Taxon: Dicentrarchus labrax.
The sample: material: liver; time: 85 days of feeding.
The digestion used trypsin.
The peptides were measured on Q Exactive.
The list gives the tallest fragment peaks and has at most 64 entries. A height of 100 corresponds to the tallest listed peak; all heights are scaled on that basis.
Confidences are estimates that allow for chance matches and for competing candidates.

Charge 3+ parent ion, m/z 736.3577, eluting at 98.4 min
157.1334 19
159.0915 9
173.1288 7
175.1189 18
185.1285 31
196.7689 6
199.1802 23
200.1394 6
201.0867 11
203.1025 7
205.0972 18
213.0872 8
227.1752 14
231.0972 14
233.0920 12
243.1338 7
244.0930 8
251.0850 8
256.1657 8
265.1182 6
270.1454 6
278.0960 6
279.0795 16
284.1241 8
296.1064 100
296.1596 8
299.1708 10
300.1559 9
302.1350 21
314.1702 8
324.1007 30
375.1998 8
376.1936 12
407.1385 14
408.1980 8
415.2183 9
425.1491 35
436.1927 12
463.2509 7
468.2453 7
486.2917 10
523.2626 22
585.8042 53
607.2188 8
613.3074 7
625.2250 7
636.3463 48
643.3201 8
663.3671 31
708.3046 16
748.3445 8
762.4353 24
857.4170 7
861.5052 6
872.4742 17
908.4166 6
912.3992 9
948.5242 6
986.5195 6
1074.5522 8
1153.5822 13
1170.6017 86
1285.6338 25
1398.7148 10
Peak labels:
296.1064  a2
1170.6017  y10
585.8042  y10++
636.3463  y5
425.1491  b3
185.1285  int(AL)
324.1007  b2
1285.6338  y11
523.2626  y4
302.1350  int(TEA)
157.1334  int(AL-CO)
175.1189  y1
872.4742  y7
231.0972  int(TE)
407.1385  b3-H2O
1153.5822  y10-NH3
376.1936  y3
436.1927  int(PSNH)
201.0867  int(EA)
1398.7148  y12
415.2183  int(TEAL)
300.1559  int(ALD)
607.2188  b5-H2O
296.1596  int(EAL-H2O)
314.1702  int(EAL)
256.1657  int(ALA)
643.3201  y11++
284.1241  int(TEA-H2O)
213.0872  int(DP)
625.2250  b5
203.1025  int(TE-CO)
265.1182  int(YT)
986.5195  y8
Candidate: C(+57.02)YTEALALDPSNHVLFSNR, probability 99%
Modifications: carbamidomethylation on C1
Molecular formula: C96H147N27O31S
Precursor mass error: +1.6 ppm
Intensity explained: 68%
Backbone bonds with an ion: 12 of 18
Protein: Stress-induced-phosphoprotein 1 (stip1, A0A8C4I188)
Residues: 50-68
Observed mass: 2206.051 Da
Order not fixed by the main ion series: C1-Y2, E4-A5, L6-A7, P10-S11, H13-V14, S17-N18